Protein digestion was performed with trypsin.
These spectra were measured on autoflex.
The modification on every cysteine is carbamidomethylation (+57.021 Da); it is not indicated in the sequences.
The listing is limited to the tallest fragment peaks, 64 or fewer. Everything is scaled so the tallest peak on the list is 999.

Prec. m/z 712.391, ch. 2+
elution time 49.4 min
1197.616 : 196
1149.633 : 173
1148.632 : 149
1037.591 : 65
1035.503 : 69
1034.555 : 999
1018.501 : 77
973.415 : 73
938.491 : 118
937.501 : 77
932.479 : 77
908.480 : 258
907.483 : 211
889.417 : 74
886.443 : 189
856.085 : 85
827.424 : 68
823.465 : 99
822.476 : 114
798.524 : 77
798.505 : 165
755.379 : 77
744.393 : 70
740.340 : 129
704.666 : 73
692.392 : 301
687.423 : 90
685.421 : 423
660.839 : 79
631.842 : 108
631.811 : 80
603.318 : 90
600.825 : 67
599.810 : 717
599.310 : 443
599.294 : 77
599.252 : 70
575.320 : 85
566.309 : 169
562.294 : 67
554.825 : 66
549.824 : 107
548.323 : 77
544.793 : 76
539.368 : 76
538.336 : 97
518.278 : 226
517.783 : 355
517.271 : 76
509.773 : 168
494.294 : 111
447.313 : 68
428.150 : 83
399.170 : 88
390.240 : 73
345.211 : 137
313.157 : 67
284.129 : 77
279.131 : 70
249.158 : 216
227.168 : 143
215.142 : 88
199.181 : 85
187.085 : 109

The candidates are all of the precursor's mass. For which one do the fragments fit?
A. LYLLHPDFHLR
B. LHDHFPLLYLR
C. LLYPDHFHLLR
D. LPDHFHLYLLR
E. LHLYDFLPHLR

Candidate C. Ion types: b and y; matched: 3 for A, 0 for B, 10 for C, 1 for D and 0 for E.

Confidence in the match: 99%
What each peak is:
199.181 → a2
390.240 → b3
517.783 → y8++
538.336 → y4
599.310 → y9++
685.421 → y5
822.476 → y6
886.443 → b7
937.501 → y7
1034.555 → y8
1197.616 → y9